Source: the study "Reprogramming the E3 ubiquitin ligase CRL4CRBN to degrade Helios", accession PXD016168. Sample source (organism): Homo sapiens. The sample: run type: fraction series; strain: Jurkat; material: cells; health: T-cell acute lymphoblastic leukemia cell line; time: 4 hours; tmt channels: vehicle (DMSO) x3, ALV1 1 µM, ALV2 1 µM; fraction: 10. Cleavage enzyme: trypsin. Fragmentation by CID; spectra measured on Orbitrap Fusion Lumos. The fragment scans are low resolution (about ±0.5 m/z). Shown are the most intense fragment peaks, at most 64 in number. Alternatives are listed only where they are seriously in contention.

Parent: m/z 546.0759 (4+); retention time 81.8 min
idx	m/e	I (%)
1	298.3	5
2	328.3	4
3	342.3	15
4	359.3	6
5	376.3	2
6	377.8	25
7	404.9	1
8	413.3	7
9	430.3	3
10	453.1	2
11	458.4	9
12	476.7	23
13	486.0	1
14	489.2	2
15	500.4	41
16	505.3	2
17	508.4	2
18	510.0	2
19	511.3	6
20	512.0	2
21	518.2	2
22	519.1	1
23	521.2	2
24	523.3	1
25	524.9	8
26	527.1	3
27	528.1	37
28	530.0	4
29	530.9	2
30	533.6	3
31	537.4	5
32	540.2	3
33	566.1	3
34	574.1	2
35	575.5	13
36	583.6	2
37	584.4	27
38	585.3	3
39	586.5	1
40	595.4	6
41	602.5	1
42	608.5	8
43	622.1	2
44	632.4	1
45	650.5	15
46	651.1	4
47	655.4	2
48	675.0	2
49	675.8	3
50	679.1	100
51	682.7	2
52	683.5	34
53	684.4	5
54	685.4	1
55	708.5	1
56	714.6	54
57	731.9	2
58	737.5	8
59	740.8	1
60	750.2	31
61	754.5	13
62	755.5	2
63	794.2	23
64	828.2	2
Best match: (+229.16)-EAPGVAAGGARPPLLHVAIR, near certain
Matched intensity: 71%
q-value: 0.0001
Taxon: Homo sapiens
Neutral mass: 2180.274 Da
Order not fixed by the main ion series: E1-A2, A10-L15, V17-R20
Fragment assignments: 679.1 = y13^2; 714.6 = y14^2; 500.4 = y15^3; 683.5 = b5; 750.2 = y15^2; 584.4 = b4; 377.8 = b6^2; 794.2 = b15^2; 476.7 = y14^3; 650.5 = y12^2; 342.3 = y3-17 or b5^2; 754.5 = b6; 458.4 = y4; 595.4 = y5; 684.4 = b5 iso1; 585.3 = b4 iso1; 430.3 = b2; 622.1 = y11^2; 828.2 = y17^2; 755.5 = b6 iso1